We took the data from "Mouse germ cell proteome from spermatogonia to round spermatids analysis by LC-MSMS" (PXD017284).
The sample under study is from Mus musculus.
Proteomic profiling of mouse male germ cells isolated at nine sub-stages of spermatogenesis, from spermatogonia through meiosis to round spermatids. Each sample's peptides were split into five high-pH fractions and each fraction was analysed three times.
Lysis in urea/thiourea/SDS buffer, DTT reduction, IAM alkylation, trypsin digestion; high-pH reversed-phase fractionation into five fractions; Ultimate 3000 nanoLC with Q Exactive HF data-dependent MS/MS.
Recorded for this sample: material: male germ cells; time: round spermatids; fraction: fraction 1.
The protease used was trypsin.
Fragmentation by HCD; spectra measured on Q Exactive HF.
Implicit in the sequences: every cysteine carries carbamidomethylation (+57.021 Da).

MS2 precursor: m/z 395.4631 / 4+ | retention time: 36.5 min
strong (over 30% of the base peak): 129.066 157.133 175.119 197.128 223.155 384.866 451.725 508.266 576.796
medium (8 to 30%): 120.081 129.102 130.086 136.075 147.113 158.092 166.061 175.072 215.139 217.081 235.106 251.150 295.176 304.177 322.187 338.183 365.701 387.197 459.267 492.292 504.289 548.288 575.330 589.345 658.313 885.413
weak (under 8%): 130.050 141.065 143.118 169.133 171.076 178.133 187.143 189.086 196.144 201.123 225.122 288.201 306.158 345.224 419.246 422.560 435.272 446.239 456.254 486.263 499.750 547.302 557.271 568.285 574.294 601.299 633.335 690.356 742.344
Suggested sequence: EIAIHIGDRDNAVR
Match probability: 99%
Formula: C66H111N23O22
Explained intensity: 51%
Backbone bonds with an ion: 10 of 13
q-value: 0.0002
Taxon: Mus musculus
Measured neutral mass: 1577.823 Da
Peaks accounted for: 175.119 (y1) | 345.224 (y3) | 459.267 (y4) | 574.294 (y5) | 365.701 (y6++) | 451.725 (y8++) | 508.266 (y9++) | 576.796 (y10++) | 384.866 (y10+++) | 633.335 (y11++) | 422.560 (y11+++) | 446.239 (y12+++) | 158.092 (y1-NH3) | 557.271 (y5-NH3) | 885.413 (y8-NH3) | 499.750 (y9-NH3++) | 568.285 (y10-NH3++) | 225.122 (b2-H2O) | 215.139 (a2) | 223.155 (internal-IH-CO) | 251.150 (internal-IH) | 322.187 (internal-AIH) | 435.272 (internal-IAIH)